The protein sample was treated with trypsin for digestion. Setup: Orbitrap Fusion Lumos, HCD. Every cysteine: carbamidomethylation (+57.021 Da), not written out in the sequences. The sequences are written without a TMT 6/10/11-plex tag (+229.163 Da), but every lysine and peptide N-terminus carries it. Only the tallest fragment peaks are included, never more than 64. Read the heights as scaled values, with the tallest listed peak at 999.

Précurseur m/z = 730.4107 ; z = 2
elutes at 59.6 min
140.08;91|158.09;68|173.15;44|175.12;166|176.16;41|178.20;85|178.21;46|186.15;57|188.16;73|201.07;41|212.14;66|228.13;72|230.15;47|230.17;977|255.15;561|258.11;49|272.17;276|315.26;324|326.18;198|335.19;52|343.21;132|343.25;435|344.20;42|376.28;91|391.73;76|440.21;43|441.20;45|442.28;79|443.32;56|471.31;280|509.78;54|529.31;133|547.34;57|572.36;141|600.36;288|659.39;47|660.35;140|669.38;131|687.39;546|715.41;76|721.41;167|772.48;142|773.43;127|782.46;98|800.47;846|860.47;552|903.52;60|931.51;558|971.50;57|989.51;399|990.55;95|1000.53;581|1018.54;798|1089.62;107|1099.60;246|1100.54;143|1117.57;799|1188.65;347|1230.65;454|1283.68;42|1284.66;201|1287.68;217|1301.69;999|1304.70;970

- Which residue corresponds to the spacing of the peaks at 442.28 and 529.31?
  Difference 87.03, in line with serine (S) (residue mass 87.03).

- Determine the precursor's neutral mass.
  Mass (neutral) 1458.807 Da, computed as (m/z − 1.00728) × 2.

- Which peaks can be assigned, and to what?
  y1-NH3+	158.09
y1+	175.12
intact tag	230.17
y2-NH3+	255.15
int. QE	258.11
y2+	272.17
a1+	315.26
y3-NH3+	326.18
y3+	343.21
b1+	343.25
y4+	442.28
a2+	443.32
b2+	471.31
y5+	529.31
a3+	572.36
b3+	600.36
a4+	659.39
y6+	660.35
b4-H2O+	669.38
b4+	687.39
precursor-H2O++	721.41
a5+	772.48
y7+	773.43
b5-H2O+	782.46
b5+	800.47
y8+	860.47
a6+	903.52
b6+	931.51
y9-H2O+	971.50
y9+	989.51
a7+	990.55
b7-H2O+	1000.53
b7+	1018.54
b8-H2O+	1099.60
y10-NH3+	1100.54
y10+	1117.57
b9+	1188.65

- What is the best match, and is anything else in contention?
  LQESLMSVAPR
Est. probability: 99%

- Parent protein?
  4-aminobutyrate aminotransferase, mitochondrial (Abat, P61922), residues 143 to 153.

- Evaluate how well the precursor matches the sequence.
  The deviation from the calculated m/z of 730.4106 is +0.1 ppm.

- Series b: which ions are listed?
  b1, b2, b3, b4, b5, b6, b7 and b9.